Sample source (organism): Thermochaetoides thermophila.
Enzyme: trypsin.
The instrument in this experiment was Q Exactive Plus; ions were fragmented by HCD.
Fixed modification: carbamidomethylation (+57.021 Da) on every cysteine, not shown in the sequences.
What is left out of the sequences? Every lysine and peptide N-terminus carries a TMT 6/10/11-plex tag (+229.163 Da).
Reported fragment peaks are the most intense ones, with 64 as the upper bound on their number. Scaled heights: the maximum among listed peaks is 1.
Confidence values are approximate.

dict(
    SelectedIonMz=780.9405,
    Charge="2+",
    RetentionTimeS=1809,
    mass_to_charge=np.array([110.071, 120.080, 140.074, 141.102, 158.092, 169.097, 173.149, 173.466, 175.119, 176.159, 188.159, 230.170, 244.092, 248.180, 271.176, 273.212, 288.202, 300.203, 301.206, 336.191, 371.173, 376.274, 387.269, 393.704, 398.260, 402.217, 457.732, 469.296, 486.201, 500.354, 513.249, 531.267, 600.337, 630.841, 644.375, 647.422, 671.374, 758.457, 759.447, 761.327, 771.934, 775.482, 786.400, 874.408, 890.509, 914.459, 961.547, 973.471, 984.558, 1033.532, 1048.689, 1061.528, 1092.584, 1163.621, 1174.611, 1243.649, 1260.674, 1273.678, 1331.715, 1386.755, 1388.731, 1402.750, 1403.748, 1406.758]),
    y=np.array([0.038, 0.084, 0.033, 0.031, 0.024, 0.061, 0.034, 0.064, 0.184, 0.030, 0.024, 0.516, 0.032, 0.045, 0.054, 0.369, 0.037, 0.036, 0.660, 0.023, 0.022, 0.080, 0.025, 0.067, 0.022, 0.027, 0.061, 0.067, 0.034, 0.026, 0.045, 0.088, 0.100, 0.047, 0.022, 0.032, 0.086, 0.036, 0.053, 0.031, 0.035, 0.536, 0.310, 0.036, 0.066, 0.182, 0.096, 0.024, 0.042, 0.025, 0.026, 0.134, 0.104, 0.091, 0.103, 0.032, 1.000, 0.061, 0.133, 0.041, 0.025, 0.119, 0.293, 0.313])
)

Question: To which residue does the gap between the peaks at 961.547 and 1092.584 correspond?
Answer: The observed gap, 131.037, agrees with the residue mass of methionine (M), 131.040.

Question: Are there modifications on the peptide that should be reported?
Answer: No modification to report.

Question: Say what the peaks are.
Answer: 175.119 (y1), 288.202 (y2), 387.269 (y3), 500.354 (y4), 647.422 (y5), 775.482 (y6), 890.509 (y7), 961.547 (y8), 1092.584 (y9), 1163.621 (y10), 1260.674 (y11), 630.841 (y11²⁺), 301.206 (b1), 398.260 (b2), 469.296 (b3), 600.337 (b4), 671.374 (b5), 786.400 (b6), 914.459 (b7), 1061.528 (b8), 1174.611 (b9), 1273.678 (b10), 1386.755 (b11), 158.092 (y1-NH3), 271.176 (y2-NH3), 758.457 (y6-NH3), 1243.649 (y11-NH3), 273.212 (a1), 1033.532 (a8), 771.934 (p-H2O²⁺), 141.102 (internal-PA-CO), 169.097 (internal-PA), 244.092 (internal-DQ), 371.173 (internal-PAMA), 486.201 (internal-PAMAD), 120.080 (Imm-F), 230.170 (tag ion)

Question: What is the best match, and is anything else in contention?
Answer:
1. APAMADQFLVLR: confident

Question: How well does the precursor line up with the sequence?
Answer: Compared with the calculated m/z (780.9421), the error amounts to -2.1 ppm.